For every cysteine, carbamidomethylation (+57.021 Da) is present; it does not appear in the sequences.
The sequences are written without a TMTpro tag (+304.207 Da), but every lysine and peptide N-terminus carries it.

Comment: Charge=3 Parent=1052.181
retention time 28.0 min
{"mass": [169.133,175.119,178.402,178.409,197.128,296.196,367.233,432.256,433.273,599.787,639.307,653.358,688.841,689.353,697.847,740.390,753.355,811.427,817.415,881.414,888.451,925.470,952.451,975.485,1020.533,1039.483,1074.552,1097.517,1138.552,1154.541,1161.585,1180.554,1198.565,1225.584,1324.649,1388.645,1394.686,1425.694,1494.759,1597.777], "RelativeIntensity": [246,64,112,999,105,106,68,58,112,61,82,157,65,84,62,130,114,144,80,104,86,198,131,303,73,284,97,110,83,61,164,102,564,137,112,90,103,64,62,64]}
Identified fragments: b(9) at 1198.565 | y(10)-CH4SO at 975.485 | y(10) at 1039.483 | internal PV-CO at 169.133 | b(6) at 925.470 | y(12)-CH4SO at 1161.585 | b(3) at 653.358 | b(5) at 811.427 | y(12) at 1225.584 | y(9) at 952.451 | b(4) at 740.390 | y(7) at 753.355 | b(1) at 433.273 | y(13)-CH4SO at 1324.649 | b(8) at 1097.517 | internal PVV at 296.196 | internal PV at 197.128 | y(8) at 881.414 | b(11) at 1394.686 | b(9)-H2O at 1180.554 | y(11)-CH4SO at 1074.552 | y(13) at 1388.645 | y(9)-CH4SO at 888.451 | y(7)-CH4SO at 689.353 | y(11) at 1138.552 | y(8)-CH4SO at 817.415 | internal PVVA at 367.233 | y(16)-CH4SO at 1597.777 | y(14)-CH4SO at 1425.694 | y(1) at 175.119 | y(4) at 432.256
Interpretation: QGYSANN(deam)GTPVVATTYSVSAQSSM(ox)SGIR, probability 0.95
Modifications: deamidation on N7 and oxidation on M24 | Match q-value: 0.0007 | Species: Homo sapiens | Observed mass: 3153.521 Da | Residues whose order the peaks leave open: G2-Y3, N7-G8, P10-V11, V12-T15, S22-M24, S25-I27

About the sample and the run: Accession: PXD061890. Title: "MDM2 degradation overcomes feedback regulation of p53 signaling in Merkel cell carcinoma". Material from Homo sapiens was analysed. The study tests whether degrading MDM2 (KTX-049, KT-253) activates p53 more potently than inhibiting it (DS-3032) in Merkel cell carcinoma. In this dataset, virus-positive MCC cell lines MKL-1 and WaGa were treated in triplicate with DMSO, KTX-049 or DS-3032 for 1 or 24 h. Their proteomes were profiled by TMT multiplexing, with each run being one fraction of a cell-line plex. Enzymatic digestion was performed using trypsin. Setup: Orbitrap Fusion Lumos, HCD.